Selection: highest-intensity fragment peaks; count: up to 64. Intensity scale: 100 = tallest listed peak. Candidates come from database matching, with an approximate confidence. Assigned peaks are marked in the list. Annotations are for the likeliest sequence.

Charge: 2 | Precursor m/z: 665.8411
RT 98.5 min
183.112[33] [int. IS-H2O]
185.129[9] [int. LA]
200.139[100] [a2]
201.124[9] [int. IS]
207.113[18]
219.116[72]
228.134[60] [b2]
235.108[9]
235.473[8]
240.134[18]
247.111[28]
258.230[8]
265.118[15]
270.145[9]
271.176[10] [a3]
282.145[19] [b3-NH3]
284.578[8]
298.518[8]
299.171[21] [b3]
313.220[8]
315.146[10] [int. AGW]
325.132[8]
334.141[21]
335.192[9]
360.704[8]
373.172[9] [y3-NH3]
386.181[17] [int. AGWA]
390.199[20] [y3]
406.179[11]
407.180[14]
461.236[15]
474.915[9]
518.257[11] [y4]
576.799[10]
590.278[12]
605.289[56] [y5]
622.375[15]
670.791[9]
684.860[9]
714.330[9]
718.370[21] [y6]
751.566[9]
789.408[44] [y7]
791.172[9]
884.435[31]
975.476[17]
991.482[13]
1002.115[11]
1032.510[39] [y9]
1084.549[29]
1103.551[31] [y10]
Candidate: NLAGWAISQNEK
Confidence in the match: almost certain, 99%
Mods: none
Formula: C58H91N17O19
Calculated mass: 1329.6677 Da
Precursor mass error: -0.1 ppm
Matched intensity: 51%
Bond coverage: 7 of 11
Taxon: Chlorobaculum tepidum
Order taken from the database: N1-L2, G4-W5, N10-K12
Further peaks fit a co-eluting peptide: M[+15.9949]VSLGIDTYSTK [z=2] - b2 = 247.111; b3 = 334.141; y3 = 335.192; y6 = 714.330; y8 = 884.435; y10 = 1084.549

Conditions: The sample was obtained from Chlorobaculum tepidum TLS. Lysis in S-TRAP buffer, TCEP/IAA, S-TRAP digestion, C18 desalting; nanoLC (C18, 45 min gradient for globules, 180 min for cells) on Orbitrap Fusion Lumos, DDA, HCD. Sample details: material: whole cell lysate; time: 20 hours post incubation. Digestion was done with trypsin. Peptide fragmentation: HCD.